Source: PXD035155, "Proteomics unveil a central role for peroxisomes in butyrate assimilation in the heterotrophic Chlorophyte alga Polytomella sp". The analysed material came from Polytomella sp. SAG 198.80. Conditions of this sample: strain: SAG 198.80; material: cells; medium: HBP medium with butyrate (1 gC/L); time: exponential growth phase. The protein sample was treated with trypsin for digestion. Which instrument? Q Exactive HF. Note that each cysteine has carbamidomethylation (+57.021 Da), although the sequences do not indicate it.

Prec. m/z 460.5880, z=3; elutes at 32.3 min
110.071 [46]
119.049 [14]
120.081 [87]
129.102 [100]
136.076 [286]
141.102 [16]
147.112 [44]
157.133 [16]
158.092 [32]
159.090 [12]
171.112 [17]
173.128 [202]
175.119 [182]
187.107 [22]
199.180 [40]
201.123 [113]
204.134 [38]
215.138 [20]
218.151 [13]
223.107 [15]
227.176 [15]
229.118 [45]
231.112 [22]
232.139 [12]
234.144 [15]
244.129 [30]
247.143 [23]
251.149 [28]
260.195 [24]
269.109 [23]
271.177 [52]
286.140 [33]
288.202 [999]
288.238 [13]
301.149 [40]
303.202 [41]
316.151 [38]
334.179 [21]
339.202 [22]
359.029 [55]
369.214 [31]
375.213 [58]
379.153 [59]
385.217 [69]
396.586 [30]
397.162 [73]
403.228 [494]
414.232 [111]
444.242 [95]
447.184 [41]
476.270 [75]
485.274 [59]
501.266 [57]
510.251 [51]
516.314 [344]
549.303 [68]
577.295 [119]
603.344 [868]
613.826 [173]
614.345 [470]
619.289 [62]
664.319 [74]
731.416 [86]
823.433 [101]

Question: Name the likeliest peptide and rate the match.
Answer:
- SLKDLGYSLDIR [very high, 99%]

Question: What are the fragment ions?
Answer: 136.076 Y immonium, 158.092 y1-NH3, 171.112 LG internal, 173.128 a2, 175.119 y1, 201.123 b2, 229.118 DL internal, 244.129 KD internal, 271.177 y2-NH3, 286.140 DLG internal, 288.202 y2, 316.151 SLD internal, 385.217 y3-H2O, 403.228 y3, 414.232 KDLG internal, 444.242 b4, 516.314 y4, 603.344 y5, 614.345 b6, 823.433 y7

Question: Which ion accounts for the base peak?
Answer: m/z 288.202 is due to y2, that is, the last 2 residues (IR), charge 1+.